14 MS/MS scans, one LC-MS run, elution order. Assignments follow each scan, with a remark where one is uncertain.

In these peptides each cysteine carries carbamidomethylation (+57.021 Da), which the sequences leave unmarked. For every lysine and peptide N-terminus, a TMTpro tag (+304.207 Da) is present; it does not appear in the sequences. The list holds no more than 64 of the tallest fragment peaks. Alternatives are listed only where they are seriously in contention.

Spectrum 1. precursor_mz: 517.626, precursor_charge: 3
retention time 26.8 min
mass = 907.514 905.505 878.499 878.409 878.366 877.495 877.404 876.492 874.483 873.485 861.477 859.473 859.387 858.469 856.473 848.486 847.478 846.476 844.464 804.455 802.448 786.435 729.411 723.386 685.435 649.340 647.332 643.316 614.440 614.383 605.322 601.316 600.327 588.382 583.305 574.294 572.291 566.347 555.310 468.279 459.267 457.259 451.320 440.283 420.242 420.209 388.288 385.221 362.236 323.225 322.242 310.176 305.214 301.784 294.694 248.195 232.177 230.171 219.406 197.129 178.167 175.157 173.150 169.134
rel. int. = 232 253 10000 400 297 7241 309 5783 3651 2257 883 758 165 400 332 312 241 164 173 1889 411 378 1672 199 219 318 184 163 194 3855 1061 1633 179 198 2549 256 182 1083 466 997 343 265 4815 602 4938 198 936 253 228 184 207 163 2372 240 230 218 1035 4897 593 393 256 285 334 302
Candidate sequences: {"GENPYPHK picked at isotope +1": 0.55}
Precursor neutral mass: 1549.856 Da (M+1 peak)
Ion assignments: 451.320 is y1 +K, 588.382 is y2 +H, 294.694 is y2²⁺, 685.435 is y3 +P, 362.236 is b1 +G, 605.322 is b3 +EN, 305.214 is tag ion

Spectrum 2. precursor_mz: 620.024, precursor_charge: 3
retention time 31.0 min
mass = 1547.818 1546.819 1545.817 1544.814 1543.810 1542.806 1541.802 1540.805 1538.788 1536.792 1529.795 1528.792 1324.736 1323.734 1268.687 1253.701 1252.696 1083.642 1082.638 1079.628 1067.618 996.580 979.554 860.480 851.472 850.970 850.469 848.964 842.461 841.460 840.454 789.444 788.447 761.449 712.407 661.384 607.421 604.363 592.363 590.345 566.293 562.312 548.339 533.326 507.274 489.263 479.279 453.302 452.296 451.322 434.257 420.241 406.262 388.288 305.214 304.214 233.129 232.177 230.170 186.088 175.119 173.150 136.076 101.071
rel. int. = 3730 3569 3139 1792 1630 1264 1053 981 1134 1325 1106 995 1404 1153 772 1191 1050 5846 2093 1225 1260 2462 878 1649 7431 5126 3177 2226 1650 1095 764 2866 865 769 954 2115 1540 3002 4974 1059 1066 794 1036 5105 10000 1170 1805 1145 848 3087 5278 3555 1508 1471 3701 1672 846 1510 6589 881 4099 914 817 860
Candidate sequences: {"EVAGQAPYEKR picked at isotope +2": 0.99}
Formula: C70[13C]14H136N18[15N]4O24
Explained intensity: 31%
Precursor neutral mass: 1857.050 Da (M+2 peak)
Order not fixed by the main ion series: P7-E9
Ion assignments: 175.119 is y1 +R, 607.421 is y2 +K, 304.214 is y2²⁺, 996.580 is y5 +PYE, 1067.618 is y6 +A, 1252.696 is y8 +GQ, 1323.734 is y9 +A, 434.257 is b1 +E, 533.326 is b2 +V, 604.363 is b3 +A, 661.384 is b4 +G, 789.444 is b5 +Q, 860.480 is b6 +A, 979.554 is y5-NH3, 406.262 is a1, 761.449 is a5, 101.071 is immonium Q, 136.076 is immonium Y, 305.214 is tag ion, 1253.701 is y8 M+1, 1324.736 is y9 M+1

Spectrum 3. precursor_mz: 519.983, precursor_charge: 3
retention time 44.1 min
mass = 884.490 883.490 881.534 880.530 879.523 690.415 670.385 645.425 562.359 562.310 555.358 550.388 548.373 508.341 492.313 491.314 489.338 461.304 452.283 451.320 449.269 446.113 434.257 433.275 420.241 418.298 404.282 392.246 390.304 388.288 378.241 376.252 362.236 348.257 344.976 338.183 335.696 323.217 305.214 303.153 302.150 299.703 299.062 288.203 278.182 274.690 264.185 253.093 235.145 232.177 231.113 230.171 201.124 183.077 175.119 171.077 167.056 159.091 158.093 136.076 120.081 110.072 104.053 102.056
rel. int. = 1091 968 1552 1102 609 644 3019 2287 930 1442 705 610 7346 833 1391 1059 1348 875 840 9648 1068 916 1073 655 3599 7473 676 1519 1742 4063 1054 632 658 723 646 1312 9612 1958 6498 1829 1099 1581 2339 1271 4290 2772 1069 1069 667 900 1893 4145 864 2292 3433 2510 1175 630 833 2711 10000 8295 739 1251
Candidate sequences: {"LHDIEPPK picked at isotope +1": 0.95}
Formula: C59[13C]14H119N13[15N]4O19
Explained intensity: 47%
Precursor neutral mass: 1556.927 Da (M+1 peak)
Order not fixed by the main ion series: I4-E5
Ion assignments: 451.320 is y1 +K, 548.373 is y2 +P, 274.690 is y2²⁺, 645.425 is y3 +P, 323.217 is y3²⁺, 418.298 is b1 +L, 555.358 is b2 +H, 278.182 is b2²⁺, 670.385 is b3 +D, 335.696 is b3²⁺, 390.304 is a1, 253.093 is HD internal, 102.056 is immonium E, 110.072 is immonium H, 305.214 is tag ion

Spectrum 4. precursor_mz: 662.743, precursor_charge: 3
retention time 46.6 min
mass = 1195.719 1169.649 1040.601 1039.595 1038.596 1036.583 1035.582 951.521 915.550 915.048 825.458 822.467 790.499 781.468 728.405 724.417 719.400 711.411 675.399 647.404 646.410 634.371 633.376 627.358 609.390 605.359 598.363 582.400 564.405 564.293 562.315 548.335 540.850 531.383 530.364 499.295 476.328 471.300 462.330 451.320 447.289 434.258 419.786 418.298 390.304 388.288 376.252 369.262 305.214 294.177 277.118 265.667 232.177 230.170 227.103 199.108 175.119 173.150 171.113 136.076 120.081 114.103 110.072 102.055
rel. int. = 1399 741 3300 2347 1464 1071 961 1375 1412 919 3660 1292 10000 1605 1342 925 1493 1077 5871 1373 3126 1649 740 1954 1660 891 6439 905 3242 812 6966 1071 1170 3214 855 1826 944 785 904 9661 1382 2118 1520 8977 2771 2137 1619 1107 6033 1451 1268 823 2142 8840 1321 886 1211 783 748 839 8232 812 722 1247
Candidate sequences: {"KTIEDPEIK picked at isotope +1": 0.99}
Formula: C71[13C]21H156N14[15N]6O26
Explained intensity: 29%
Protein match: ERBB-3 BINDING PROTEIN 1 (EBP1, Q96327)
Location: 341-349
Taxon: Arabidopsis thaliana
Precursor neutral mass: 1985.207 Da (M+1 peak)
Order not fixed by the main ion series: P6-E7
Ion assignments: 451.320 is y1 +K, 564.405 is y2 +I, 790.499 is y4 +PE, 369.262 is b1²⁺ +K, 419.786 is b2²⁺ +T, 476.328 is b3²⁺ +I, 540.850 is b4²⁺ +E, 1195.719 is b5 +D, 598.363 is b5²⁺, 711.411 is b7²⁺ +PE, 102.055 is immonium E, 305.214 is tag ion

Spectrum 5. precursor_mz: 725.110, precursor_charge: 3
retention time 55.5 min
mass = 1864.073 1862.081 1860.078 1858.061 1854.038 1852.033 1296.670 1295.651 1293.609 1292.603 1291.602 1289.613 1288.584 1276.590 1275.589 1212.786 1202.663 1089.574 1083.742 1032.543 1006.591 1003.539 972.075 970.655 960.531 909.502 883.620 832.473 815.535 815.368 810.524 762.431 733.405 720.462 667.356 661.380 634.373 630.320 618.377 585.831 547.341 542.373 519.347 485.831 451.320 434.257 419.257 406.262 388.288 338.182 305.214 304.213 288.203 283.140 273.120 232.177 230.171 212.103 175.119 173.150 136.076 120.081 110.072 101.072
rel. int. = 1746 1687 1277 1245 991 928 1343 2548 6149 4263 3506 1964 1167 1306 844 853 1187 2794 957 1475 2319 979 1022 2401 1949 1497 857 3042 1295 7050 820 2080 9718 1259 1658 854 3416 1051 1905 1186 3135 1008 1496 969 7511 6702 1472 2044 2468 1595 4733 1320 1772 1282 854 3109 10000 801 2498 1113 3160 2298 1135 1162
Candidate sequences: {"EIADVQEISKK picked at isotope +1": 0.99}
Formula: C78[13C]21H169N17[15N]6O29
Explained intensity: 38%
Protein match: ATP synthase subunit d, mitochondrial (At3g52300, Q9FT52)
Location: 127-137
Taxon: Arabidopsis thaliana
Precursor neutral mass: 2172.308 Da (M+1 peak)
Order not fixed by the main ion series: none
Ion assignments: 451.320 is y1 +K, 883.620 is y2 +K, 970.655 is y3 +S, 485.831 is y3²⁺, 1083.742 is y4 +I, 542.373 is y4²⁺, 1212.786 is y5 +E, 720.462 is y7²⁺ +VQ, 434.257 is b1 +E, 547.341 is b2 +I, 618.377 is b3 +A, 733.405 is b4 +D, 832.473 is b5 +V, 960.531 is b6 +Q, 1089.574 is b7 +E, 1202.663 is b8 +I, 406.262 is a1, 519.347 is a2, 101.072 is immonium Q, 305.214 is tag ion

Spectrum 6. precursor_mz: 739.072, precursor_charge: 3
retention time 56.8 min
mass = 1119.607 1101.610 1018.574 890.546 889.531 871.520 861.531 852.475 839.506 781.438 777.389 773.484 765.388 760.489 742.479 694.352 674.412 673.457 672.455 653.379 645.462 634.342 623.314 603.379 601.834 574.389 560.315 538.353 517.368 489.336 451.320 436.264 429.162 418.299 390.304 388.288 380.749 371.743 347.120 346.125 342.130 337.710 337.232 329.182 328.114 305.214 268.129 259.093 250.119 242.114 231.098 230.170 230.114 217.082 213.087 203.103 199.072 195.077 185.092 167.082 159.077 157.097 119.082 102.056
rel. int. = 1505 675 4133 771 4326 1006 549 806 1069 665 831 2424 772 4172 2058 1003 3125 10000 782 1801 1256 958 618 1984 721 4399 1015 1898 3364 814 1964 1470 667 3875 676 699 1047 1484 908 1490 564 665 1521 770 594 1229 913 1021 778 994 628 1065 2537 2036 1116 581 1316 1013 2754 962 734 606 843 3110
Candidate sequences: {"LANAVSSGDLEAQDSK picked at isotope +2": 0.99}
Formula: C81[13C]14H159N21[15N]4O34
Explained intensity: 26%
Precursor neutral mass: 2214.194 Da (M+2 peak)
Order not fixed by the main ion series: S6-D9, L10-E11
Ion assignments: 451.320 is y1 +K, 538.353 is y2 +S, 653.379 is y3 +D, 781.438 is y4 +Q, 852.475 is y5 +A, 418.299 is b1 +L, 489.336 is b2 +A, 603.379 is b3 +N, 674.412 is b4 +A, 773.484 is b5 +V, 1119.607 is b9, 390.304 is a1, 347.120 is SSGD internal, 102.056 is immonium E, 305.214 is tag ion

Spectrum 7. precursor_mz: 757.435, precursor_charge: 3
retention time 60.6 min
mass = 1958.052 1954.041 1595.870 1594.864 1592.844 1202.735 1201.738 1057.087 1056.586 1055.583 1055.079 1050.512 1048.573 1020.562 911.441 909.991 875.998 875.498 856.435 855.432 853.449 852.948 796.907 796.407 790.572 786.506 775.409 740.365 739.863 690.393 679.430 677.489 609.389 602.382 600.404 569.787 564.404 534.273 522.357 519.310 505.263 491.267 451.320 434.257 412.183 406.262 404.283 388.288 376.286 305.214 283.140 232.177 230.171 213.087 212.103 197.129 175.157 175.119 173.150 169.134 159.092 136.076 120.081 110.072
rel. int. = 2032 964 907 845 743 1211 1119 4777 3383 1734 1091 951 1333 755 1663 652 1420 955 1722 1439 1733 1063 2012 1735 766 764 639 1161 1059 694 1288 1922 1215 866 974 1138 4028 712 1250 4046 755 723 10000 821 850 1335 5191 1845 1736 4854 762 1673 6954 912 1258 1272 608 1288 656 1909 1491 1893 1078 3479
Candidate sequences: {"VDYNDRPNAELIIK picked at isotope +2": 0.99}
Formula: C89[13C]14H168N22[15N]4O30
Explained intensity: 45%
Precursor neutral mass: 2269.283 Da (M+2 peak)
Order not fixed by the main ion series: Y3-D5, P7-E10
Ion assignments: 451.320 is y1 +K, 564.404 is y2 +I, 677.489 is y3 +I, 790.572 is y4 +L, 1201.738 is y8, 679.430 is y9²⁺ +R, 875.498 is y12²⁺ +YND, 404.283 is b1 +V, 519.310 is b2 +D, 911.441 is b5 +YND, 534.273 is b6²⁺ +R, 739.863 is b10²⁺, 852.948 is b12²⁺ +LI, 1050.512 is b6-NH3, 376.286 is a1, 283.140 is PNA internal, 412.183 is PNAE internal, 136.076 is immonium Y, 305.214 is tag ion, 740.365 is b10²⁺ M+1, 853.449 is b12²⁺ M+1, 875.998 is y12²⁺ M+1, 1202.735 is y8 M+1

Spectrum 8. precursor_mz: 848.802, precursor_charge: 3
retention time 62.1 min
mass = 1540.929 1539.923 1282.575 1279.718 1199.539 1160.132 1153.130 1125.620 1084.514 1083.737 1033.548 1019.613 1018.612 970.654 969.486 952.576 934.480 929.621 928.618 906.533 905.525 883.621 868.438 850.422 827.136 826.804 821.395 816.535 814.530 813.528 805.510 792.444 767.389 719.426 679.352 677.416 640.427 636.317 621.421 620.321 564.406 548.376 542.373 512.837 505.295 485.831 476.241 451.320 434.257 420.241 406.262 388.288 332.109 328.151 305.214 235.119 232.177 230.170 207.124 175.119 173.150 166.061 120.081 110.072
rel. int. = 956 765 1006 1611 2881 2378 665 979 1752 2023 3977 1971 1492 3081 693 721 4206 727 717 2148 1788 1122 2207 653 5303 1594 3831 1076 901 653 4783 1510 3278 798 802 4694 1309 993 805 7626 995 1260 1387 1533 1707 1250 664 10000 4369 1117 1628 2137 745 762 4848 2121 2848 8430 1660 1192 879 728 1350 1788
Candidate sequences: {"EADFTTDDM(+15.99)ILSKK picked at isotope +2": 0.99}
Formula: C93[13C]21H187N19[15N]6O36S
Explained intensity: 45%
Precursor neutral mass: 2543.384 Da (M+2 peak)
Order not fixed by the main ion series: M9-I10
Ion assignments: 451.320 is y1 +K, 883.621 is y2 +K, 970.654 is y3 +S, 485.831 is y3²⁺, 1083.737 is y4 +L, 542.373 is y4²⁺, 434.257 is b1 +E, 505.295 is b2 +A, 620.321 is b3 +D, 767.389 is b4 +F, 868.438 is b5 +T, 969.486 is b6 +T, 1084.514 is b7 +D, 1199.539 is b8 +D, 850.422 is b5-H2O, 1282.575 is b9-CH4SO, 406.262 is a1, 826.804 is p-CH4SO³⁺, 332.109 is TDD internal, 120.081 is immonium F, 305.214 is tag ion, 827.136 is p-CH4SO³⁺ M+1

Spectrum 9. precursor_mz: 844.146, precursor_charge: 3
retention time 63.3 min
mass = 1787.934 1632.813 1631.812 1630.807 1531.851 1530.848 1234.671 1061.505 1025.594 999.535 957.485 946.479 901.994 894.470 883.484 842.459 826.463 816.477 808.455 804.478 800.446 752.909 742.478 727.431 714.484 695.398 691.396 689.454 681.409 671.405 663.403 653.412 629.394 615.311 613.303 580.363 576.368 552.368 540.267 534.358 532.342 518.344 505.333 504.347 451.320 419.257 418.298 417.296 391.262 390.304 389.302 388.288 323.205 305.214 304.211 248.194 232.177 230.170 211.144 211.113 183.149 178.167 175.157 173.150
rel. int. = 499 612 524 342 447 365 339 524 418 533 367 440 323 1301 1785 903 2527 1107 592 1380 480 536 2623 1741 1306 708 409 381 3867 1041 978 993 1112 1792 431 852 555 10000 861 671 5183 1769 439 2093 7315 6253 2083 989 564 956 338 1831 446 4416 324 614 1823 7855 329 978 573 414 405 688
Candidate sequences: {"NLPIPADDKDDFKE picked at isotope +1": 0.99}
Formula: C95[13C]21H184N20[15N]6O35
Explained intensity: 34%
Precursor neutral mass: 2529.416 Da (M+1 peak)
Order not fixed by the main ion series: P5-D7, K13-E14
Ion assignments: 580.363 is y2 +KE, 727.431 is y3 +F, 842.459 is y4 +D, 957.485 is y5 +D, 695.398 is y6²⁺ +K, 752.909 is y7²⁺ +D, 1787.934 is y10 +PAD, 894.470 is y10²⁺, 999.535 is y12²⁺ +PI, 419.257 is b1 +N, 532.342 is b2 +L, 629.394 is b3 +P, 742.478 is b4 +I, 1025.594 is b7 +PAD, 901.994 is b11²⁺, 391.262 is a1, 504.347 is a2, 714.484 is a4, 946.479 is PADDKD internal, 305.214 is tag ion

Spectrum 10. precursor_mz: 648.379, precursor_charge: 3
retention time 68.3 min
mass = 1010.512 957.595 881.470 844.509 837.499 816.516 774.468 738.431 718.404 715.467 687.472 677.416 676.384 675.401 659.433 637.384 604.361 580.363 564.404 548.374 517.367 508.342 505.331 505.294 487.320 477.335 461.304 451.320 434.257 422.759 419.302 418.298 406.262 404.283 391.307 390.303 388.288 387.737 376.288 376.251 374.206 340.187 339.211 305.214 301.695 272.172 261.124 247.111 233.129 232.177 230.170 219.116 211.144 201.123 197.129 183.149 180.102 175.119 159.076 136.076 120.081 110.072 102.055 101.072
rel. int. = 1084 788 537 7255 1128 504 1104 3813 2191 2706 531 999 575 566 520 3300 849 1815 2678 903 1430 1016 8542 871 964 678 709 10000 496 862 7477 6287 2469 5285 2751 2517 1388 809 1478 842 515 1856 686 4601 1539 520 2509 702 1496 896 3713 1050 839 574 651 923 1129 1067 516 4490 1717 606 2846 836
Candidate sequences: {"TVPLEIM(+15.99)VTGEK picked at isotope +2": 0.99}
Formula: C74[13C]14H151N15[15N]4O26S
Explained intensity: 42%
Precursor neutral mass: 1942.115 Da (M+2 peak)
Order not fixed by the main ion series: P3-L4
Ion assignments: 451.320 is y1 +K, 580.363 is y2 +E, 637.384 is y3 +G, 738.431 is y4 +T, 837.499 is y5 +V, 406.262 is b1 +T, 505.331 is b2 +V, 715.467 is b4 +PL, 844.509 is b5 +E, 957.595 is b6 +I, 487.320 is b2-H2O, 477.335 is a2, 687.472 is a4, 816.516 is a5, 340.187 is PLE internal, 102.055 is immonium E, 305.214 is tag ion

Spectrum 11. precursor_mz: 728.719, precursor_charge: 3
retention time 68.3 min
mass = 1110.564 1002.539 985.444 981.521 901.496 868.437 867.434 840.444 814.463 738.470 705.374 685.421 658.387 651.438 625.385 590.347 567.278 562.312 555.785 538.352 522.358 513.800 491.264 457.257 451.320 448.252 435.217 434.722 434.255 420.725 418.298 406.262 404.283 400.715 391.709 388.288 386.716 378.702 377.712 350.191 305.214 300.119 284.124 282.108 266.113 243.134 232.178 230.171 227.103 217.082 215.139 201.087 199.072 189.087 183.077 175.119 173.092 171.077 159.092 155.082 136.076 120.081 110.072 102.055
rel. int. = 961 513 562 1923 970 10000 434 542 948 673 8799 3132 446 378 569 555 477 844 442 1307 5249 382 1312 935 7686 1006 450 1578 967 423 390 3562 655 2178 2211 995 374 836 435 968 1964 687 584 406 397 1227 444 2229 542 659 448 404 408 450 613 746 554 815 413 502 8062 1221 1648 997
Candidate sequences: {"TPSDYIEATSEYAK picked at isotope +1": 0.99}
Formula: C85[13C]14H153N17[15N]4O33
Explained intensity: 67%
Precursor neutral mass: 2183.135 Da (M+1 peak)
Order not fixed by the main ion series: P2-S3
Ion assignments: 451.320 is y1 +K, 522.358 is y2 +A, 685.421 is y3 +Y, 814.463 is y4 +E, 901.496 is y5 +S, 1002.539 is y6 +T, 406.262 is b1 +T, 590.347 is b3 +PS, 705.374 is b4 +D, 868.437 is b5 +Y, 981.521 is b6 +I, 1110.564 is b7 +E, 840.444 is a5, 155.082 is AT-H2O internal, 171.077 is TS-H2O internal, 173.092 is AT internal, 183.077 is EA-H2O internal, 189.087 is TS internal, 199.072 is SE-H2O internal, 201.087 is EA internal, 215.139 is IE-CO internal, 217.082 is SE internal, 243.134 is IE internal, 282.108 is PSD-H2O internal, 300.119 is PSD internal, 102.055 is immonium E, 136.076 is immonium Y, 305.214 is tag ion

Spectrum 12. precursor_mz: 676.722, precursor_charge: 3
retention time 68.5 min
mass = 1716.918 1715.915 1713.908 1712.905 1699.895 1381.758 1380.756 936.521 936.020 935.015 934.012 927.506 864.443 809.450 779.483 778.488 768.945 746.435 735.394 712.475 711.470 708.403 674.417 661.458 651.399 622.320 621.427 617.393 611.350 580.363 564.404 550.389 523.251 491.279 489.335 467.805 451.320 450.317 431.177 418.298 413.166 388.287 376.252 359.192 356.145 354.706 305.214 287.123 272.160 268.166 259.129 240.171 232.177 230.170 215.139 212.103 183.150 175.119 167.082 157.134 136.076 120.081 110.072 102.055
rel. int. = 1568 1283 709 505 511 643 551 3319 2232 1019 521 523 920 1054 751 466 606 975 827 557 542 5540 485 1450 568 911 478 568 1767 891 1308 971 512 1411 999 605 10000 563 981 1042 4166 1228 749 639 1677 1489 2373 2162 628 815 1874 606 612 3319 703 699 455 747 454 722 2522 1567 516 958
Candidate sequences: {"ADMLELDREVVK picked at isotope +2": 0.99}
Formula: C76[13C]14H154N18[15N]4O27S
Explained intensity: 23%
Precursor neutral mass: 2027.144 Da (M+2 peak)
Order not fixed by the main ion series: L4-E5, L6-D7, R8-V10
Ion assignments: 451.320 is y1 +K, 550.389 is y2 +V, 467.805 is y5²⁺ +REV, 376.252 is b1 +A, 491.279 is b2 +D, 622.320 is b3 +M, 864.443 is b5 +LE, 102.055 is immonium E, 305.214 is tag ion

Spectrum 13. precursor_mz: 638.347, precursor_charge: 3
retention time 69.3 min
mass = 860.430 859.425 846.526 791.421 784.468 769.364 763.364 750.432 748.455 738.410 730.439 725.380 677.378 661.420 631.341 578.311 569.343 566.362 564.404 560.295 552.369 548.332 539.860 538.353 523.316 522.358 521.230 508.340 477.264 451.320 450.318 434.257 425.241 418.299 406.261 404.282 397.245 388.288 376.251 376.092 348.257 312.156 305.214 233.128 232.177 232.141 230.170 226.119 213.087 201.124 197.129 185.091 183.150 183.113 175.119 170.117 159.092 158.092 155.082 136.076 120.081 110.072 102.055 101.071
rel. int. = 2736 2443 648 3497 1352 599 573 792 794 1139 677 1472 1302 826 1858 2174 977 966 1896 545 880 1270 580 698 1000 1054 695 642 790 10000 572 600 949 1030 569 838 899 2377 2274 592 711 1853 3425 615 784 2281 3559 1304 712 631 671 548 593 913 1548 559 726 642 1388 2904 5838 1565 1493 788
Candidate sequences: {"GDTVNIFPGAISSDGR picked at isotope +3": 0.90}
Formula: C76[13C]7H133N21[15N]2O28
Explained intensity: 32%
Precursor neutral mass: 1912.019 Da (M+3 peak)
Order not fixed by the main ion series: G1-D2, I6-F7, P8-I11, S12-D14
Ion assignments: 175.119 is y1 +R, 232.141 is y2 +G, 521.230 is y5 +SSD, 859.425 is y9, 560.295 is y11²⁺ +IF, 477.264 is b2 +GD, 578.311 is b3 +T, 677.378 is b4 +V, 791.421 is b5 +N, 158.092 is y1-NH3, 226.119 is PGA internal, 120.081 is immonium F, 305.214 is tag ion, 860.430 is y9 M+1

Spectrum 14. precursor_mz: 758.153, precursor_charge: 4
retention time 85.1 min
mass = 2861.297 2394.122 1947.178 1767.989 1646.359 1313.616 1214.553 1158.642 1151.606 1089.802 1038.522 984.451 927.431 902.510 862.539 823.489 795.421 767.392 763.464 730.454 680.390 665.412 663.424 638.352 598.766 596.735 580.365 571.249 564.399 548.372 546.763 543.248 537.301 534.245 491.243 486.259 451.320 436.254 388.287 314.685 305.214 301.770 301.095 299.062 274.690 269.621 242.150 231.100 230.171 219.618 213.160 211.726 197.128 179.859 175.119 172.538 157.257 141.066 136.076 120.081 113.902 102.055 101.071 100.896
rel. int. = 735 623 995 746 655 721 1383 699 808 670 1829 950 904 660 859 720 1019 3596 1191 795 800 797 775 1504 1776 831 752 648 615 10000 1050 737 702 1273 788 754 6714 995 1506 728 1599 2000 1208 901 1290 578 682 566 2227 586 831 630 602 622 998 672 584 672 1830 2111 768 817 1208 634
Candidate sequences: {"MTTECGTEVQIVGDDLLVTNPK picked at isotope +1": 0.98}
Formula: C117[13C]14H220N28[15N]4O44S2
Explained intensity: 44%
Precursor neutral mass: 3028.583 Da (M+1 peak)
Order not fixed by the main ion series: T7-E8, Q10-L17, T19-N20
Ion assignments: 451.320 is y1 +K, 548.372 is y2 +P, 274.690 is y2²⁺, 763.464 is y4 +TN, 862.539 is y5 +V, 436.254 is b1 +M, 537.301 is b2 +T, 638.352 is b3 +T, 767.392 is b4 +E, 927.431 is b5 +C, 984.451 is b6 +G, 1214.553 is b8 +TE, 1313.616 is b9 +V, 101.071 is immonium Q, 102.055 is immonium E, 305.214 is tag ion

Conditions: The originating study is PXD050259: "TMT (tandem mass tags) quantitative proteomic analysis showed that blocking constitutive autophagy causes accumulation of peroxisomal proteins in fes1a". The sample was sourced from Arabidopsis thaliana. The sample: material: seedlings; medium: MS solid medium. Proteolysis was carried out with trypsin. These are HCD spectra acquired on Q Exactive HF.